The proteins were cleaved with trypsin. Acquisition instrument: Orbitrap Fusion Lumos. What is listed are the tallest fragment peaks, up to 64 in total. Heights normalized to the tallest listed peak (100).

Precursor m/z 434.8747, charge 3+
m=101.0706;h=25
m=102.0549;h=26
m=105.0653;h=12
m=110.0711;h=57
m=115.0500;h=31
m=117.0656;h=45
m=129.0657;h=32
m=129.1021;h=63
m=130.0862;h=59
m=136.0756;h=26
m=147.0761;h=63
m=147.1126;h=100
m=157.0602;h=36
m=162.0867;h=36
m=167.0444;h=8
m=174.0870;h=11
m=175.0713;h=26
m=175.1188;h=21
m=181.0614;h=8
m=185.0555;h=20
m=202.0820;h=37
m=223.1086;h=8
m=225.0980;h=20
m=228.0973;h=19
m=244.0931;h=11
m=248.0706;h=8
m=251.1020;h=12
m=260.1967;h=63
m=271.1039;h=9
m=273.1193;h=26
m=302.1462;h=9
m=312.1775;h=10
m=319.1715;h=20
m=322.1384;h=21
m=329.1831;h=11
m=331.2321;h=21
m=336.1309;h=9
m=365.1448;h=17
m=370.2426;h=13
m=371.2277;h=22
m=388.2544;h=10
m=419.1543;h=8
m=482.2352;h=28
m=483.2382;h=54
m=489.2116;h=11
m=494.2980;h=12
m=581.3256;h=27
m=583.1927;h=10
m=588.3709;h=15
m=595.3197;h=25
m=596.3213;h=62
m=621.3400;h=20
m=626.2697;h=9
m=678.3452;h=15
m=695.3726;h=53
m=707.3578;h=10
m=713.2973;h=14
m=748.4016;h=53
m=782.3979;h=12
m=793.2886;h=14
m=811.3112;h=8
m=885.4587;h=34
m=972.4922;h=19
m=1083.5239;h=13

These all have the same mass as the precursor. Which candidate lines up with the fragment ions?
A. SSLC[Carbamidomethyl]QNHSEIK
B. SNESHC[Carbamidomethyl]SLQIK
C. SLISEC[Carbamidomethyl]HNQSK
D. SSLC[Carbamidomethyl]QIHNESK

Option: B; peptide: SNESHC[Carbamidomethyl]SLQIK.

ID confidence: 99%
Annotated peaks:
* 101.0706 = immonium Q
* 102.0549 = immonium E
* 110.0711 = immonium H
* 129.1021 = y1-18
* 130.0862 = y1-17
* 147.1126 = y1
* 174.0870 = a2
* 185.0555 = b2-17
* 202.0820 = b2
* 260.1967 = y2
* 329.1831 = SLQ internal
* 370.2426 = y3-18
* 371.2277 = y3-17
* 388.2544 = y3
* 489.2116 = C[Carbamidomethyl]SLQ internal
* 588.3709 = y5
* 748.4016 = y6
* 885.4587 = y7
* 972.4922 = y8
* 1083.5239 = y9-18